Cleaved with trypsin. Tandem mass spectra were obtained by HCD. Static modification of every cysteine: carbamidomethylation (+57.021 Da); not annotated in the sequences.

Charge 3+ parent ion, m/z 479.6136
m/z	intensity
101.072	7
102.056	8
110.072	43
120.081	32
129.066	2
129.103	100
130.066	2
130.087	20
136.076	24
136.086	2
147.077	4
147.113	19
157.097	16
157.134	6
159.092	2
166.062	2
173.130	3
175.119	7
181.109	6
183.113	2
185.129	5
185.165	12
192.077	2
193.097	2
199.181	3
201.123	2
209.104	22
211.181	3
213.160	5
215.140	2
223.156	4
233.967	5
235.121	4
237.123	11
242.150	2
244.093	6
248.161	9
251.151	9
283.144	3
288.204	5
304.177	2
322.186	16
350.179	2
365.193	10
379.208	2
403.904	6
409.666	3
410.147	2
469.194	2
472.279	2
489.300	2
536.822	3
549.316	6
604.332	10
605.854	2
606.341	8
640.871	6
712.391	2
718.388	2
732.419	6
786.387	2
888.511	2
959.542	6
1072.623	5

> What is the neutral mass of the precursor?
(m/z − 1.00728) × 3 = 1435.819 Da.

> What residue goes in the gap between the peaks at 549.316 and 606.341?
The difference is 57.025, which corresponds to glycine (G), residue mass 57.021.

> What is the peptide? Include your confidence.
(carb)-IAHLAGVKDQLTK (confidence 99%)

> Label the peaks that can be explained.
147.11 y1, 248.16 y2, 489.30 y4, 604.33 y5, 732.42 y6, 888.51 y8, 959.54 y9, 1072.62 y10, 536.82 y10 2+, 403.90 y11 3+, 640.87 y12 2+, 157.10 b1, 365.19 b3, 549.32 b5, 606.34 b6, 130.09 y1-NH3, 472.28 y4-NH3, 129.10 a1, 129.07 internal-AG, 157.13 internal-LA-CO, 181.11 internal-AH-CO, 185.13 internal-LA, 209.10 internal-AH, 215.14 internal-LT, 223.16 internal-HL-CO, 242.15 internal-QL, 244.09 internal-DQ, 251.15 internal-HL, 322.19 internal-AHL, 379.21 internal-HLAG, 101.07 imm. Q, 110.07 imm. H